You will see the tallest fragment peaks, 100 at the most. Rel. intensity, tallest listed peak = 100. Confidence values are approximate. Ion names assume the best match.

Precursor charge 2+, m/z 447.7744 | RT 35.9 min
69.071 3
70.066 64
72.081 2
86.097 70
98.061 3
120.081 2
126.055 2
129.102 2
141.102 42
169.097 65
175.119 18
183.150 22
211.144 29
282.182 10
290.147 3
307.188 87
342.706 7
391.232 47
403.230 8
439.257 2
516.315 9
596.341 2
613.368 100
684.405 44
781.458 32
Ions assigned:
175.119  y1
290.147  y2
403.230  y3
516.315  y4
613.368  y5
307.188  y5^2
684.405  y6
342.706  y6^2
781.458  y7
391.232  y7^2
211.144  b2
282.182  b3
596.341  y5-17
183.150  a2
439.257  precursor-17^2
141.102  internal PA-28
169.097  internal PA
70.066  imm P
86.097  imm L/I
First choice: IPAPLLDR, confident, 99%
Calculated mass: 893.5335 Da | Mass error: +0.9 ppm | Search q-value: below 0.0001 | From protein: Lon protease (lon, A0A6L9JIZ3) | Position in protein: 477-484 | Species: Photorhabdus laumondii | Observed mass: 893.534 Da

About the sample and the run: organism=Photorhabdus laumondii. Proteins were digested with trypsin. Measured on Q Exactive.